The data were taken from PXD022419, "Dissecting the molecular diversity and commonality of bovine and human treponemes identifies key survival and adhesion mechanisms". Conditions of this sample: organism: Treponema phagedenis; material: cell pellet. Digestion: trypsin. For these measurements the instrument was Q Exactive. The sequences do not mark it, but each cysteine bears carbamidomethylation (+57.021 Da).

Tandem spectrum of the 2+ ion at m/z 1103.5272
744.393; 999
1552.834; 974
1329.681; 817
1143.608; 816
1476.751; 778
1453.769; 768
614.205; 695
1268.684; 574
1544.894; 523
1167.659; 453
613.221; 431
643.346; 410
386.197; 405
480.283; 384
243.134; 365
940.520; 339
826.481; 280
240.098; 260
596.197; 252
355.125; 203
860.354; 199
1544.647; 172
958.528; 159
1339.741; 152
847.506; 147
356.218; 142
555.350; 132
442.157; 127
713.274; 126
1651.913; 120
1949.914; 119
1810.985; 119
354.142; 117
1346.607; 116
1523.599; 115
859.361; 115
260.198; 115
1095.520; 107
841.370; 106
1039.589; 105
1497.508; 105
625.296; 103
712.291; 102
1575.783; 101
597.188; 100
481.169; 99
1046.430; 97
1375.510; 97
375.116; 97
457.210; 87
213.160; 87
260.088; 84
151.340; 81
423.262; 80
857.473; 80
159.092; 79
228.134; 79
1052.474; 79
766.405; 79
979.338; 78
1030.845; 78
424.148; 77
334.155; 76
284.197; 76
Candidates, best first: {"QQDSGDVFWGQTITYGYLK": "99%"}
Modifications: none | Molecular formula: C101H144N24O32 | Monoisotopic mass: 2205.0378 Da | Precursor mass error: +0.9 ppm | Explained intensity: 51% | Bond coverage: 11 of 18 | Order not fixed by the main ion series: D3-V7, G10-Q11, L18-K19
Annotation:
  744.393 y6
  1329.681 y11
  1143.608 y10
  1476.751 y12
  614.205 b6-NH3
  613.221 b6-H2O
  643.346 y5
  480.283 y4
  940.520 y8-H2O
  240.098 b2-NH3
  355.125 b3-NH3
  860.354 b8-NH3
  958.528 y8
  442.157 b4-NH3
  713.274 b7-NH3
  1949.914 y17
  354.142 b3-H2O
  859.361 b8-H2O
  260.198 y2
  712.291 b7-H2O
  1046.430 b9-NH3
  375.116 DSGD internal
  260.088 DSG internal
  423.262 y3
  857.473 y7
  159.092 imm W
  334.155 FW internal